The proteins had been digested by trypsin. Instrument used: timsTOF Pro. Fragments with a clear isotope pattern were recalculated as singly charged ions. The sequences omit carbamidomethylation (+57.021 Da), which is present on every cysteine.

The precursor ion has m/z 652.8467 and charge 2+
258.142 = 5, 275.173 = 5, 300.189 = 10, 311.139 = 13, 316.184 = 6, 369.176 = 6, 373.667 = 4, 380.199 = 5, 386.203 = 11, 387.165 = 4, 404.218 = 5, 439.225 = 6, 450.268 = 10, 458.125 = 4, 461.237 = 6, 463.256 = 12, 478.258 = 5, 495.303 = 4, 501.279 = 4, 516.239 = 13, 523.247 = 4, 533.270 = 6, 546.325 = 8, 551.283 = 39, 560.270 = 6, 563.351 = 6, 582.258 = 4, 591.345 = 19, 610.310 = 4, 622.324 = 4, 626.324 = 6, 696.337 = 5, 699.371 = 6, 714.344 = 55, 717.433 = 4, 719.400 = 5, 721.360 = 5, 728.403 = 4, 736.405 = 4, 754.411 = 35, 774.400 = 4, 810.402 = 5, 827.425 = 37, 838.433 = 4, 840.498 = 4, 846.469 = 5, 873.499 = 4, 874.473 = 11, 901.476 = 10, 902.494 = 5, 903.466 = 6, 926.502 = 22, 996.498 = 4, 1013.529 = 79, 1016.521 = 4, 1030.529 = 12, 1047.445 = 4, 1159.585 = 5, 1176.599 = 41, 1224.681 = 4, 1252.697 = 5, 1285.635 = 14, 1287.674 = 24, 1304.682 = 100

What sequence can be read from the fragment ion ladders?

Precursor at m/z 652.8467 and 2+, hence neutral mass 1303.679 Da.

From the C-terminus, the y series, with water plus one proton (19.018) as its origin:
y2 275.173: +256.155 = maybe K + Q; order not shown
y3 404.218: +129.045 = E
y4 551.283: +147.065 = F
y5 714.344: +163.061 = Y
y6 827.425: +113.081 = L/I
y7 926.502: +99.077 = V
y8 1013.529: +87.027 = S
y9 1176.599: +163.070 = Y
Spacing between the final y ion and MH+: 128.09 = K

Take a proton (1.007) as the start and read the b series from the N-terminus:
b? 478.258: +477.251 = a stretch of undetermined residues
b? 591.345: +113.087 = L/I
b? 754.411: +163.066 = Y
b? 901.476: +147.065 = F
b? 1030.529: +129.053 = E
Last b -> MH+ - H2O (whole peptide): 256.15 = maybe K + Q; order not shown

So far the sequence reads KYSVLYFE[256.155], with masses in place of the unread parts. Each L may be isoleucine.

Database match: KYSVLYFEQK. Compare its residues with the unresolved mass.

Gap 256.155 -> QK (256.154)
Its calculated mass is 1303.681 Da, and the precursor gives 1303.679.

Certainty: 0.99
Annotation: 258.142 y2-NH3 | 275.173 y2 | 300.189 internal SVL | 311.139 internal YF | 386.203 y3-H2O | 404.218 y3 | 450.268 a4 | 461.237 b4-NH3 | 463.256 internal YSVL | 478.258 b4 | 533.270 y4-H2O | 551.283 y4 | 563.351 a5 | 591.345 b5 | 696.337 y5-H2O | 714.344 y5 | 736.405 b6-H2O | 754.411 b6 | 810.402 y6-NH3 | 827.425 y6 | 901.476 b7 | 926.502 y7 | 996.498 y8-NH3 | 1013.529 y8 | 1030.529 b8 | 1159.585 y9-NH3 | 1176.599 y9 | 1304.682 precursor